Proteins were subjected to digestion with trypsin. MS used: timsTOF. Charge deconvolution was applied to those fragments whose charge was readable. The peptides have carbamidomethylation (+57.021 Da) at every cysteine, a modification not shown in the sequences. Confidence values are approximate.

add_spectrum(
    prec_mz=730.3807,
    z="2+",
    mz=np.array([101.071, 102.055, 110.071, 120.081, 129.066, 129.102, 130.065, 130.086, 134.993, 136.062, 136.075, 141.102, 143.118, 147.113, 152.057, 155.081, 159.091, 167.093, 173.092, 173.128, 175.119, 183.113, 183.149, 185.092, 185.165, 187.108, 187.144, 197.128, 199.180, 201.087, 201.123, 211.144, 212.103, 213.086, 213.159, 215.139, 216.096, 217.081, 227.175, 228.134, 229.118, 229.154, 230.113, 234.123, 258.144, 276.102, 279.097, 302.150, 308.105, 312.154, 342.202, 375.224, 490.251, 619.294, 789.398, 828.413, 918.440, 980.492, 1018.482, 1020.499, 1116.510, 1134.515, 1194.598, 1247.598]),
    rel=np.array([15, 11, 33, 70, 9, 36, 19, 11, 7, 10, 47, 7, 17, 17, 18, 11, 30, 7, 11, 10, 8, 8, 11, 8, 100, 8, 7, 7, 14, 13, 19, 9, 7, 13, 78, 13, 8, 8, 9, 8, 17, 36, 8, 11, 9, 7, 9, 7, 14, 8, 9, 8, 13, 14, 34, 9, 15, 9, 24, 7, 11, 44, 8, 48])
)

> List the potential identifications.
VLLDTEGLEDVEK [confident]

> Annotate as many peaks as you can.
E immonium (102.06) | y1-H2O (129.10) | y1-NH3 (130.09) | y1 (147.11) | a2 (185.17) | b2 (213.16) | y2-H2O (258.14) | int. LLD (342.20) | y3 (375.22) | y4 (490.25) | y5 (619.29) | y7 (789.40) | y8 (918.44) | y10-H2O (1116.51) | y10 (1134.52) | y11 (1247.60)

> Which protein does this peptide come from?
Guanylate-binding protein 1 (Gbp1, Q01514), residues 94 to 106; it is shared, with other genes numbering 1.

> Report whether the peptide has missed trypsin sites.
Zero.

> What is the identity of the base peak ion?
The annotation at m/z 185.165 is a2, which stands for the first 2 residues (VL), charge 1+, minus CO.

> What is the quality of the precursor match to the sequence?
Computed m/z 730.3800, giving +1.0 ppm error.